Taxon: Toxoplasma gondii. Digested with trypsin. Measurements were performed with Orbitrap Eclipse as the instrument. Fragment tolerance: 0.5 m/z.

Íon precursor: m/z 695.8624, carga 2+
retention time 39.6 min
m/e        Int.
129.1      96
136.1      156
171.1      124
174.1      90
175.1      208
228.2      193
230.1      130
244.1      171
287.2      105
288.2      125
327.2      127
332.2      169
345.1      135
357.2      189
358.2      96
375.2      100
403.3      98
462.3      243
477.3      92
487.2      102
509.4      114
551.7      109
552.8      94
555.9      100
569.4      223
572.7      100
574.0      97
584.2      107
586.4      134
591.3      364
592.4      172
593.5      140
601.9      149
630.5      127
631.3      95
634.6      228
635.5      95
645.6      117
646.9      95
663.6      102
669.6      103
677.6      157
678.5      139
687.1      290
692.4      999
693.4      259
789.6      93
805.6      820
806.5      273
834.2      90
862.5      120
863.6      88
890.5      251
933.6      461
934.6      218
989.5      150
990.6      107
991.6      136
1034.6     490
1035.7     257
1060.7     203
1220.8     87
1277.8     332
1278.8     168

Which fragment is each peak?
175.1: y1
288.2: y2
375.2: y3
462.3: y4
591.3: y5
692.4: y6
805.6: y7
403.3: y7++
933.6: y8
1034.6: y9
1220.8: y11
1277.8: y12
171.1: b2
228.2: b3
357.2: b4
586.4: b6
569.4: b6-NH3
687.1: precursor-H2O++
592.4: y5 iso1
693.4: y6 iso1
806.5: y7 iso1
934.6: y8 iso1
1035.7: y9 iso1
1278.8: y12 iso1

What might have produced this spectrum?
IGGETQLTESSLR
Chance of being right: 0.99